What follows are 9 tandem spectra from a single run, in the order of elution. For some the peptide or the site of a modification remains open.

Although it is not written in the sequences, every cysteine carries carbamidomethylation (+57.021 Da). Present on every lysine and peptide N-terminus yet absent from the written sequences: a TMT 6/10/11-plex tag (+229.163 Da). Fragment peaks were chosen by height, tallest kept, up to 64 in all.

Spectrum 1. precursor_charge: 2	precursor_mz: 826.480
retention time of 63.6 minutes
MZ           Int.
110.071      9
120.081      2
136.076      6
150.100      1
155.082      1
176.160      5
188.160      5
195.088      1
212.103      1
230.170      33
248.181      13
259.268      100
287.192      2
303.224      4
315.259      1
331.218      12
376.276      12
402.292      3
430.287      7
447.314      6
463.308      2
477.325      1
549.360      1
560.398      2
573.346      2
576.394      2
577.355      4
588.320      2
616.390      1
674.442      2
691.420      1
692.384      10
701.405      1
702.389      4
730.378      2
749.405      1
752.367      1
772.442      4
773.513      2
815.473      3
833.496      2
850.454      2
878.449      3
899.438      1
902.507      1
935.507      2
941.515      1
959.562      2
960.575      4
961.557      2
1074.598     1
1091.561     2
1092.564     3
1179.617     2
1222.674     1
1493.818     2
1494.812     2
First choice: TVFN(+0.98)GEVNIAK with an M+1 precursor, probability 90%
From protein: Probable metallo-hydrolase YhfI (yhfI, O07607)
Location: 227-237
Taxon: Bacillus subtilis
Assigned peaks:
376.276 → y1
447.314 → y2
560.398 → y3
674.442 → y4
773.513 → y5
1074.598 → y8
331.218 → b1
430.287 → b2
577.355 → b3
692.384 → b4
749.405 → b5
878.449 → b6
1091.561 → b8
303.224 → a1
402.292 → a2
549.360 → a3
850.454 → a6
120.081 → immonium F
230.170 → whole tag
1092.564 → b8 isotope

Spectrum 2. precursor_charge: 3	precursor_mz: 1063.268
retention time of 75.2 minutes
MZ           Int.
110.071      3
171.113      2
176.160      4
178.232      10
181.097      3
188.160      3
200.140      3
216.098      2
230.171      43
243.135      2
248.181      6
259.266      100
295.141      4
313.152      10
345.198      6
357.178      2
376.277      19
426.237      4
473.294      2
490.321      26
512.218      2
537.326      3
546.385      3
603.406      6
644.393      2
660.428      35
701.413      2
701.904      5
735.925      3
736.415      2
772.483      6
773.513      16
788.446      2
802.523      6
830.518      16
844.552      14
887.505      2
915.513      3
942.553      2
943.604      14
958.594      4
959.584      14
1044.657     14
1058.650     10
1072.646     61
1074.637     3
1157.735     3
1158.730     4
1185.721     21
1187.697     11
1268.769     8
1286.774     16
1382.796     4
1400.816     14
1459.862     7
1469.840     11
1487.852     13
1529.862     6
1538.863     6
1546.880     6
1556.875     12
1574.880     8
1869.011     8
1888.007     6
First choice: NKELEITNSSPTNIEVN(+0.98)ALGINK with an M+1 precursor, probability 85%; NKELEITNSSPTN(+0.98)IEVN(+0.98)ALGINK, probability 5%
A deamidated peptide is hard to tell from a heavier isotope of the unmodified one.
From protein: 5-amino-6-(5-phospho-D-ribitylamino)uracil phosphatase YcsE (ycsE, P42962)
Location: 155-177
Taxon: Bacillus subtilis
Assigned peaks, assuming the first:
376.277 → y1
490.321 → y2
603.406 → y3
660.428 → y4
773.513 → y5
844.552 → y6
959.584 → y7
1058.650 → y8
1187.697 → y9
830.518 → b3
943.604 → b4
1072.646 → b5
1185.721 → b6
1286.774 → b7
1400.816 → b8
1487.852 → b9
1574.880 → b10
473.294 → y2-NH3
942.553 → y7-NH3
1268.769 → b7-H2O
1469.840 → b9-H2O
735.925 → b9-NH3++
1556.875 → b10-H2O
1869.011 → b13-H2O
802.523 → a3
1044.657 → a5
1157.735 → a6
1459.862 → a9
171.113 → int LG
216.098 → int TN
243.135 → int EL
295.141 → int PTN-H2O
313.152 → int PTN
357.178 → int NIE
426.237 → int PTNI
230.171 → whole tag
1158.730 → a6 isotope

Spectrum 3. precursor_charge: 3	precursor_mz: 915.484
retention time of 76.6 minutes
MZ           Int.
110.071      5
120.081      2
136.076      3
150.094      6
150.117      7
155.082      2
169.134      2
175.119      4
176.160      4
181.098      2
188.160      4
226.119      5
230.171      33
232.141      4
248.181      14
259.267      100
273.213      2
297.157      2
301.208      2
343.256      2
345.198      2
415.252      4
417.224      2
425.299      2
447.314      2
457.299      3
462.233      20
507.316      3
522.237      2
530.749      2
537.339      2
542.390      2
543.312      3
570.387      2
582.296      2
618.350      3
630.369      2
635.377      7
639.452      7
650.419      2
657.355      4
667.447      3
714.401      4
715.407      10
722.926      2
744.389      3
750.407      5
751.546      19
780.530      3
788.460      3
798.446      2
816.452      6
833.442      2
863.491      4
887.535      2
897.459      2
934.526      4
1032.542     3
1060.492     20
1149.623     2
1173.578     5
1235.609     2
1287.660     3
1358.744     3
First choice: ANQNSSNDLLVPGAAQAIDQMK with an M+1 precursor, probability 98%
From protein: Small, acid-soluble spore protein B (sspB, P04832)
Location: 2-23
Taxon: Bacillus subtilis
Assigned peaks:
507.316 → y2
635.377 → y3
750.407 → y4
863.491 → y5
934.526 → y6
1358.744 → y11
301.208 → b1
415.252 → b2
543.312 → b3
657.355 → b4
744.389 → b5
1060.492 → b8
1173.578 → b9
618.350 → y3-NH3
273.213 → a1
230.171 → whole tag

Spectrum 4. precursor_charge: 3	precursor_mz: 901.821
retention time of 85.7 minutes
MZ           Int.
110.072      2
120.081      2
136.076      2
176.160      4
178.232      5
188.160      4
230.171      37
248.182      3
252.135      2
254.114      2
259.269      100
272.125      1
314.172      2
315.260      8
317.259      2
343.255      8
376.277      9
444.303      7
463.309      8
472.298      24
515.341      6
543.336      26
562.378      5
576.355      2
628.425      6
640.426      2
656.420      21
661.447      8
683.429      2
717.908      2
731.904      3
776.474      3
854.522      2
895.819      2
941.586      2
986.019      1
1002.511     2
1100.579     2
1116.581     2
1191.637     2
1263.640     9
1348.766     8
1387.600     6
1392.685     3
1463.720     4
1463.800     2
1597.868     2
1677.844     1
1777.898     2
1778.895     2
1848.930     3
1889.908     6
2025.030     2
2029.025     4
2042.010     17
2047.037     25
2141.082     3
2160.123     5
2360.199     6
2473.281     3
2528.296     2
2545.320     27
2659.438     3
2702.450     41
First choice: unknown

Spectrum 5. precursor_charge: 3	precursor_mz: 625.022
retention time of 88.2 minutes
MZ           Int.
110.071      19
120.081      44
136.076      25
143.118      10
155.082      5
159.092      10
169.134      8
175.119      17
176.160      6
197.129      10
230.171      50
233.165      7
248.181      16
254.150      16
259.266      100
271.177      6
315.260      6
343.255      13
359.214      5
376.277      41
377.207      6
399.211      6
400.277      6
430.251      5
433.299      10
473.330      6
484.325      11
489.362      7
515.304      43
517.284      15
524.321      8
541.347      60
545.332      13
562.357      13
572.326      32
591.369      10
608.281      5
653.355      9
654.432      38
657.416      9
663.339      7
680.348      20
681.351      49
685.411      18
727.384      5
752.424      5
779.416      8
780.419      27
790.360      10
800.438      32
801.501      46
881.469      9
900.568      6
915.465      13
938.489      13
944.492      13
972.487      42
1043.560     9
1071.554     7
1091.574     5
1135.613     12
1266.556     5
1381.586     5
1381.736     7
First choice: IGN(+0.98)GLDDGVFLGPVIR with an M+1 precursor, probability 90%
From protein: Malonate-semialdehyde dehydrogenase (iolA, P42412)
Location: 313-328
Taxon: Bacillus subtilis
Assigned peaks:
175.119 → y1
484.325 → y4
541.347 → y5
271.177 → y5++
654.432 → y6
801.501 → y7
900.568 → y8
343.255 → b1
400.277 → b2
515.304 → b3
572.326 → b4
685.411 → b5
800.438 → b6
915.465 → b7
972.487 → b8
1071.554 → b9
524.321 → y5-NH3
315.260 → a1
657.416 → a5
944.492 → a8
1043.560 → a9
155.082 → int GP
169.134 → int PV-CO
197.129 → int PV
254.150 → int GPV
120.081 → immonium F
230.171 → whole tag

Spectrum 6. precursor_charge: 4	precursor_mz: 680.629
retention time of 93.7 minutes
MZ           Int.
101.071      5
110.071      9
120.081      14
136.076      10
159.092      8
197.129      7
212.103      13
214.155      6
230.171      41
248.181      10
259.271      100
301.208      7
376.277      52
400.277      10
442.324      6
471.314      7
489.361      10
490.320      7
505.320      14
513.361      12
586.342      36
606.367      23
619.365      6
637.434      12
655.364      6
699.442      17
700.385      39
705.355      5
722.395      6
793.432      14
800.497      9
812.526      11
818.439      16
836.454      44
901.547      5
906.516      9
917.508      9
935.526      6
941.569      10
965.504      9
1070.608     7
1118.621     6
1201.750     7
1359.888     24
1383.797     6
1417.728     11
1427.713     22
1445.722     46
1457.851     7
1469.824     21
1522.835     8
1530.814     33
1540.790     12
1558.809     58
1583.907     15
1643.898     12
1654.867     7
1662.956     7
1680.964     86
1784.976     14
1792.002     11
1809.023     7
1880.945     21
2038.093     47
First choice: not identified

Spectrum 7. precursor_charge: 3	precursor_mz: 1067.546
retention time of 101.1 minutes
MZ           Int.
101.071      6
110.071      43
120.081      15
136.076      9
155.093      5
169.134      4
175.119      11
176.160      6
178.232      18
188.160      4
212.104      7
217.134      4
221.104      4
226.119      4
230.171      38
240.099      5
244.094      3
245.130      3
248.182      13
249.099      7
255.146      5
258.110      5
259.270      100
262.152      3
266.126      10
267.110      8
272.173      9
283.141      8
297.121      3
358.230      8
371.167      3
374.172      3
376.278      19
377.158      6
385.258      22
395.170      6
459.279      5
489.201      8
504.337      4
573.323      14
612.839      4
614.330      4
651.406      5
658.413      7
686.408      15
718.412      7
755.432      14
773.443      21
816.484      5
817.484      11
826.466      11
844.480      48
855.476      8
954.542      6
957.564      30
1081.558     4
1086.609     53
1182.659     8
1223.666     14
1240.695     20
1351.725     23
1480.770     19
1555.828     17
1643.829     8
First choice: QTNLSALEHQEYPFEDLVNQLDLPR with an M+2 precursor, probability 99%
From protein: Surfactin synthase subunit 2 (srfAB, Q04747)
Location: 2396-2420
Taxon: Bacillus subtilis
Assigned peaks:
175.119 → y1
272.173 → y2
385.258 → y3
855.476 → y7
954.542 → y8
1182.659 → y10
1555.828 → y13
358.230 → b1
459.279 → b2
573.323 → b3
686.408 → b4
773.443 → b5
844.480 → b6
957.564 → b7
1086.609 → b8
1223.666 → b9
1351.725 → b10
1480.770 → b11
1643.829 → b12
255.146 → y2-NH3
755.432 → b5-H2O
826.466 → b6-H2O
658.413 → a4
816.484 → a6
217.134 → int PF-CO
240.099 → int QE-H2O
245.130 → int PF
249.099 → int EH-H2O
258.110 → int QE
266.126 → int HQ
267.110 → int EH
374.172 → int PFE
377.158 → int EHQ-H2O
395.170 → int EHQ
489.201 → int PFED
101.071 → immonium Q
110.071 → immonium H
120.081 → immonium F
136.076 → immonium Y
230.171 → whole tag
817.484 → a6 isotope

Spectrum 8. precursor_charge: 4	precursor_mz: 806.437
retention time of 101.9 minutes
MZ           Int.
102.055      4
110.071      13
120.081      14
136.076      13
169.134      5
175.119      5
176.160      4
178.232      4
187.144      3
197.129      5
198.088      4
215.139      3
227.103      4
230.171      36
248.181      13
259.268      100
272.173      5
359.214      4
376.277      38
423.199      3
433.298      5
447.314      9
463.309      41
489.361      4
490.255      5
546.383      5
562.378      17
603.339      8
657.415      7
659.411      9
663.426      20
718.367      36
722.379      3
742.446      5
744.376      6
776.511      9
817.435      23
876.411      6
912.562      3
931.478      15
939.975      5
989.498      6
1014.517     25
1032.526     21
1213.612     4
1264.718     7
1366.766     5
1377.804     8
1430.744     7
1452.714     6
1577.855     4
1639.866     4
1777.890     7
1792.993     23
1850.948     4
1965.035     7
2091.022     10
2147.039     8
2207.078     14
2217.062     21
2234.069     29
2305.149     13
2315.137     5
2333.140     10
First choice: EMIDVNTIIGDPVETPDGSVILTVSK, carrying a sodium ion in place of a proton (+21.982 Da) at an undetermined site, probability 90%
From protein: Uncharacterized spore protein YtfJ (ytfJ, O34806)
Location: 19-44
Taxon: Bacillus subtilis
Assigned peaks:
376.277 → y1
463.309 → y2
562.378 → y3
663.426 → y4
776.511 → y5
1965.035 → y17
359.214 → b1
490.255 → b2
603.339 → b3
718.367 → b4
817.435 → b5
931.478 → b6
1032.526 → b7
1452.714 → b11
1777.890 → b14
2091.022 → b17
1014.517 → b7-H2O
2217.062 → b19-H2O
169.134 → int PV-CO
187.144 → int TI-CO
197.129 → int PV
215.139 → int TI
102.055 → immonium E
230.171 → whole tag

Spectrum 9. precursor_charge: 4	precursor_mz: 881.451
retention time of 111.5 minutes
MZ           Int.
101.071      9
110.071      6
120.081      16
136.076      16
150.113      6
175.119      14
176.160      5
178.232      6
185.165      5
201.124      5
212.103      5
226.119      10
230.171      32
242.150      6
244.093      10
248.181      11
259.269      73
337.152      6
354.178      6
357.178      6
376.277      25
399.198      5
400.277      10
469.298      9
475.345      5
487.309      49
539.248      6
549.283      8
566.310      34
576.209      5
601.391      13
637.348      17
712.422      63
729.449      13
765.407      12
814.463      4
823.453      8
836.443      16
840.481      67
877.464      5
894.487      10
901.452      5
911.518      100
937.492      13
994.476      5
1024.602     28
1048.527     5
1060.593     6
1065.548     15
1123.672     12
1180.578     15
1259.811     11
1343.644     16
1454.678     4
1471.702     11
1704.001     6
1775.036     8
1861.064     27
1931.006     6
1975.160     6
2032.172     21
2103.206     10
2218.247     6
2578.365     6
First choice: AVSPQQAIVIADQNN(+0.98)ASIQYDQTAQAPFFR with an M+1 precursor, probability 50%; AVSPQQAIVIADQN(+0.98)N(+0.98)ASIQYDQTAQAPFFR, probability 20%; AVSPQQAIVIADQ(+0.98)NNASIQYDQTAQAPFFR with an M+1 precursor, probability 10%
Assigned peaks, assuming the first:
175.119 → y1
566.310 → y4
637.348 → y5
765.407 → y6
836.443 → y7
937.492 → y8
1065.548 → y9
1180.578 → y10
1343.644 → y11
1471.702 → y12
400.277 → b2
487.309 → b3
712.422 → b5
840.481 → b6
911.518 → b7
1024.602 → b8
1123.672 → b9
549.283 → y4-NH3
1048.527 → y9-NH3
1454.678 → y12-NH3
469.298 → b3-H2O
823.453 → b6-NH3
894.487 → b7-NH3
201.124 → int SI
226.119 → int PQ
242.150 → int IQ
244.093 → int DQ
354.178 → int PQQ
101.071 → immonium Q
120.081 → immonium F
136.076 → immonium Y
230.171 → whole tag

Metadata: The specimen is from Bacillus subtilis PY79. Spores lysed in 8 M urea, reduced with TCEP, alkylated with chloroacetamide, digested with LysC and trypsin, C18 desalted, TMT10plex labelled, high-pH reversed-phase fractionated into 8 fractions; nano-UPLC C18 with Orbitrap Fusion Lumos HCD data-dependent acquisition. Proteolysis was carried out with trypsin.